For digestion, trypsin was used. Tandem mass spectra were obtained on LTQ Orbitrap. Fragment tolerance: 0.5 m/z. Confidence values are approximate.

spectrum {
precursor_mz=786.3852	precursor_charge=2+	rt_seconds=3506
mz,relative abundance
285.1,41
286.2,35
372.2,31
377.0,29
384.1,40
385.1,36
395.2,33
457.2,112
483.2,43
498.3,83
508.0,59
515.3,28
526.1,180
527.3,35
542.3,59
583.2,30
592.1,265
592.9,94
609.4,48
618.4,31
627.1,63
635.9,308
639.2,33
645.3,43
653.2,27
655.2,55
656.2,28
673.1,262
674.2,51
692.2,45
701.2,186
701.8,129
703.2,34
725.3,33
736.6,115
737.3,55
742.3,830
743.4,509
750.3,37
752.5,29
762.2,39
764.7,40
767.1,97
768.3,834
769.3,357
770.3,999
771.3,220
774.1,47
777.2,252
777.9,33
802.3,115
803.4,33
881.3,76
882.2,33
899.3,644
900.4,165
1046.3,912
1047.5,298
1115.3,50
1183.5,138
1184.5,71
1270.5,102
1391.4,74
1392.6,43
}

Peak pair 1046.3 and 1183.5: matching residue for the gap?
Gap: 137.2 | Match: histidine (H) | Residue mass: 137.1

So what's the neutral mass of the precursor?
1570.756 Da, which is the difference m/z − 1.00728 multiplied by 2.

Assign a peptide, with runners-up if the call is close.
VAMSHFEPSEYIR(+6.02)
Est. probability: 0.99

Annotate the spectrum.
y6+ 770.3 | y8+ 1046.3 | y7+ 899.3 | y10++ 635.9 | y8+ 13C 1047.5 | y9++ 592.1 | y5+ or b6+ 673.1 | prec-H2O++ 777.2 | y6+ 13C 771.3 | y11++ 701.2 | b5+ 526.1 | y7+ 13C 900.4 | y9+ 1183.5 | b7+ 802.3 | y12++ 736.6 | y3+ 457.2 | y10+ 1270.5 | a5+ 498.3 | b12+ 1391.4 | y9+ 13C 1184.5 | b10+ 1115.3 | b5+ 13C 527.3 | b7+ 13C 803.4

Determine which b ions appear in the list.
b5, b7, b10 and b12.

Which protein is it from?
Aconitate hydratase, mitochondrial (Aco2, Q99KI0), residues 32 to 44.

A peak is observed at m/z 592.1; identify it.
m/z 592.1 represents y9++, namely the last 9 residues (HFEPSEYIR), charge 2+.